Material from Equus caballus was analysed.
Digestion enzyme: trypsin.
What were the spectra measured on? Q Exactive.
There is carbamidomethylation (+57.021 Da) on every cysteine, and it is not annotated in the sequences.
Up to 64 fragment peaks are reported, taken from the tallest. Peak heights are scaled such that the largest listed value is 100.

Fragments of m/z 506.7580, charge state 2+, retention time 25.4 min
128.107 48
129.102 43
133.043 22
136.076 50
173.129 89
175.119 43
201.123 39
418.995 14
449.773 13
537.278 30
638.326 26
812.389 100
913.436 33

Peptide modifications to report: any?
No, there is none to report.

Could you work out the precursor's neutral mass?
The expression (m/z − 1.00728) × 2 evaluates to 1011.501 Da.

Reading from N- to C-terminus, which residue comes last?
Arginine, symbol R.

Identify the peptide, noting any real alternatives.
#1 VTSSTTFNR [99%]

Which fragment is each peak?
812.389 -> y7, 173.129 -> a2, 175.119 -> y1, 201.123 -> b2, 913.436 -> y8, 537.278 -> y4, 638.326 -> y5

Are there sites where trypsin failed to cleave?
Zero.